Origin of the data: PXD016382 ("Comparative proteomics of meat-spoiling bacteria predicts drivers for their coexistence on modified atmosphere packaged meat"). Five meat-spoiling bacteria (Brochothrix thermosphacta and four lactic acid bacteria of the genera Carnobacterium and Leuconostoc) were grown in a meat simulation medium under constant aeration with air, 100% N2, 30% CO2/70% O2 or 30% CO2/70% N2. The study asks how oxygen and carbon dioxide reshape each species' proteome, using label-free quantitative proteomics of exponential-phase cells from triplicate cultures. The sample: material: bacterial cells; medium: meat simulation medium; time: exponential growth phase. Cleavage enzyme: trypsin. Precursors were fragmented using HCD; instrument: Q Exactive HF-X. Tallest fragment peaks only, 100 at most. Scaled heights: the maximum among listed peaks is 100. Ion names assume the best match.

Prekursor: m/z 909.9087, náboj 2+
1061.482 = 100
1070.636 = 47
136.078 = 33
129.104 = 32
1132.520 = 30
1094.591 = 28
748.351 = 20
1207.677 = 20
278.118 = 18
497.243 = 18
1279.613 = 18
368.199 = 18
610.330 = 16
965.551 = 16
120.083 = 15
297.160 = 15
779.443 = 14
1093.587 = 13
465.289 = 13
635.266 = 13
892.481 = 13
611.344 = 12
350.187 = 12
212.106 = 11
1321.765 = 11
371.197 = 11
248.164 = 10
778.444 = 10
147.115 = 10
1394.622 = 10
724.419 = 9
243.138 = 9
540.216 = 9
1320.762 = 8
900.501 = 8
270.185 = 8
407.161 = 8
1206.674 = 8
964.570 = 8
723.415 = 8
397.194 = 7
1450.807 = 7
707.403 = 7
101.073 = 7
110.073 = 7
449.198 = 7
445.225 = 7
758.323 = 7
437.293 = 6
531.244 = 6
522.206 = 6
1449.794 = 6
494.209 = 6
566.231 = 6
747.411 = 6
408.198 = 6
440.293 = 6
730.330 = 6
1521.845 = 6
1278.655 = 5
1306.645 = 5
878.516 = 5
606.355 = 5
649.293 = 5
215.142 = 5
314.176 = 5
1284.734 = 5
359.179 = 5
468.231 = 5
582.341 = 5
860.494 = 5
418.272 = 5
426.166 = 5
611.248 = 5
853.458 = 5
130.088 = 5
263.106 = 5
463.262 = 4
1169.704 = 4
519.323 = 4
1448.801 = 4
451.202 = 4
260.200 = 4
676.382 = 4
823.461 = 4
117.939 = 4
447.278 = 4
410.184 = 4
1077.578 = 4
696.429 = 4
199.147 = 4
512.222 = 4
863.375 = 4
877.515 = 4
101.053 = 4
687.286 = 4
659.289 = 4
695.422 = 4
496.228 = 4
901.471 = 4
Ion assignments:
imm(F) 120.08
imm(Y) 136.08
b3 278.12
y3 449.20
a5 512.22
b5-H2O 522.21
y9++ 531.24
b5 540.22
y5 635.27
a6 659.29
b6 687.29
a7 730.33
y6 748.35
b7 758.32
y7 863.38
y9 1061.48
y10 1132.52
y12 1394.62
Matches:
1. GGYFDFAPTDLGENC(+57.02)R	99%
Monoisotopic mass: 1817.7679 Da
Mass error: +19.2 ppm
Explained intensity: 30%
Bond coverage: 9 of 15
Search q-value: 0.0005
Order not fixed by the main ion series: G1-Y3, P8-T9, G12-E13, N14-R16
Further peaks fit a co-eluting peptide: LEQYDVPIIANVAGSTK [z=2] - y1 147.12, b2 243.14, y2 248.16, b3 371.20, b5 649.29, y8 747.41, y9 860.49, y11 1070.64, y12 1169.70, y13 1284.73